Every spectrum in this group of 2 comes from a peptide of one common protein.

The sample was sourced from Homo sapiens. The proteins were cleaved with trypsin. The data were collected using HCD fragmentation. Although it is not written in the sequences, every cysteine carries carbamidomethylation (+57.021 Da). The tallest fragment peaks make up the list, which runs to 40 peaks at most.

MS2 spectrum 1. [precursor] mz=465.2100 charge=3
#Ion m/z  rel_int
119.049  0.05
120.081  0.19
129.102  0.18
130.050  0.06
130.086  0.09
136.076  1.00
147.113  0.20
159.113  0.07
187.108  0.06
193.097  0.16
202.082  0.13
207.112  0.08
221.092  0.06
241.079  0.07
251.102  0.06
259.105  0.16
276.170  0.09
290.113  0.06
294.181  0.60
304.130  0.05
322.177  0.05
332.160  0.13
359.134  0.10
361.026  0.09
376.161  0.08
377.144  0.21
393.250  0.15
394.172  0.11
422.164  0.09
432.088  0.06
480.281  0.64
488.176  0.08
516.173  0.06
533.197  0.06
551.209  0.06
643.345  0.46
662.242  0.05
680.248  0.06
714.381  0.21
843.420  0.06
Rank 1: SNGYEEAYSVFK
Reliability: 0.90
Alternative assignments: none
Marked peaks: 120.081 = immonium F, 129.102 = y1-H2O, 130.086 = y1-NH3, 136.076 = immonium Y, 147.113 = y1, 159.113 = internal SV-CO, 187.108 = internal SV, 193.097 = internal GY-CO, 202.082 = b2, 221.092 = internal GY, 251.102 = internal YS, 259.105 = b3, 276.170 = y2-H2O, 294.181 = y2, 322.177 = y5++, 393.250 = y3, 394.172 = a4, 422.164 = b4, 480.281 = y4, 533.197 = b5-H2O, 551.209 = b5, 643.345 = y5, 662.242 = b6-H2O, 680.248 = b6, 714.381 = y6, 843.420 = y7

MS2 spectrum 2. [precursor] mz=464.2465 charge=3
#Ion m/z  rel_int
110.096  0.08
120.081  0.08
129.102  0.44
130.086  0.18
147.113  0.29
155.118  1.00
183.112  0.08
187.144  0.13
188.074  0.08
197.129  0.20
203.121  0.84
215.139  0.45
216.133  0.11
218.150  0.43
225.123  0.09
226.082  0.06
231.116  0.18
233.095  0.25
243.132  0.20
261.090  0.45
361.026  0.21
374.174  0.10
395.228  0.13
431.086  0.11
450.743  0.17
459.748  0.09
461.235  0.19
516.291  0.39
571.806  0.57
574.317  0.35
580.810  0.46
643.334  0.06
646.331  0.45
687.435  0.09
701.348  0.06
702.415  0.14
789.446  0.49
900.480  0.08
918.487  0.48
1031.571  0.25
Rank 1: VMELESKLNEAK
Reliability: 0.99
Alternative assignments: none
Marked peaks: 129.102 = y1-H2O, 130.086 = y1-NH3, 147.113 = y1, 203.121 = a2, 215.139 = internal EL-CO, 216.133 = internal SK, 218.150 = y2, 225.123 = internal EL-H2O, 231.116 = b2, 233.095 = internal ME-CO, 243.132 = internal EL, 261.090 = internal ME, 374.174 = internal MEL, 395.228 = y7++, 450.743 = y8-H2O++, 459.748 = y8++, 461.235 = y4, 516.291 = y9++, 571.806 = y10-H2O++, 574.317 = y5, 580.810 = y10++, 646.331 = y11++, 702.415 = y6, 789.446 = y7, 900.480 = y8-H2O, 918.487 = y8, 1031.571 = y9

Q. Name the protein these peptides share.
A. Platelet-activating factor acetylhydrolase IB subunit beta (PAFAH1B1, P43034).

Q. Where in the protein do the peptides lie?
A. SNGYEEAYSVFK (21-32), VMELESKLNEAK (65-76).

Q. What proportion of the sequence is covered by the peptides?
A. 24 of its 410 residues (6%).